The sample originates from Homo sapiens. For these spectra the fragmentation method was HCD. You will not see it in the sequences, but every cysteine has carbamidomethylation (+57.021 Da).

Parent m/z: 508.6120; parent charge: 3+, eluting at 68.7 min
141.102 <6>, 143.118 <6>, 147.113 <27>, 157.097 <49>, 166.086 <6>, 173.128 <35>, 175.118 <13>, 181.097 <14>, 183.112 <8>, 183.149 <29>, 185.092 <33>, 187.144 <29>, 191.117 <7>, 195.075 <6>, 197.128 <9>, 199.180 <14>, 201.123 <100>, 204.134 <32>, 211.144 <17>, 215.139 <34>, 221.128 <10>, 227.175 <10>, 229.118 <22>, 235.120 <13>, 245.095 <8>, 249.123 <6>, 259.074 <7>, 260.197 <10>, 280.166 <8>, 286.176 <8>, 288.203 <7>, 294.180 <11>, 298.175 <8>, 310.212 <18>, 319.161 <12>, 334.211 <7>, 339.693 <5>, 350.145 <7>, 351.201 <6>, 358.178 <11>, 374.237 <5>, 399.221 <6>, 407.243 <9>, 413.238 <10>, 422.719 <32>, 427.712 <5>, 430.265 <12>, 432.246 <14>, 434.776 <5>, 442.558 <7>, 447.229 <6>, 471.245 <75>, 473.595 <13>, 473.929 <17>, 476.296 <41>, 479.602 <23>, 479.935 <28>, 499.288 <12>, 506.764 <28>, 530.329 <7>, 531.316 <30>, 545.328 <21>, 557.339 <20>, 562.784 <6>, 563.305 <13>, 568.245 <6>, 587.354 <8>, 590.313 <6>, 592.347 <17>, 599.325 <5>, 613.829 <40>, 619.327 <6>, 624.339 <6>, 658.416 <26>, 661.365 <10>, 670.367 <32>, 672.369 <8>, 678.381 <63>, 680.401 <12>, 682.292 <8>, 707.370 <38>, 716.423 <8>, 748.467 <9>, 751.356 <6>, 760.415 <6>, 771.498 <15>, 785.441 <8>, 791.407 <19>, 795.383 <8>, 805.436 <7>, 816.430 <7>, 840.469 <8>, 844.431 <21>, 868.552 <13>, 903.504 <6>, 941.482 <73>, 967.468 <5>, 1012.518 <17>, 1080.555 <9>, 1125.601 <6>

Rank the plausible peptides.
SPLTLAPHDFANIK
Confidence in the match: 99%
Next best: n/a

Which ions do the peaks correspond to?
y8²⁺ 471.25; y8 941.48; a2 157.10; y11²⁺ 613.83; y6 707.37; b2 185.09; y12²⁺ 670.37; y7²⁺ 422.72; y13³⁺+i 479.94; y9²⁺ 506.76; y1 147.11; y13³⁺ 479.60; y7 844.43; y5 592.35; y9 1012.52; y10²⁺ 563.31; b7 680.40; y12-H2O²⁺ 661.37; y2 260.20; b3 298.18; int(PHDFAN) 682.29; int(TLA) 286.18; b3-H2O 280.17; int(PHD) 350.15; b4 399.22; y10 1125.60; y3 374.24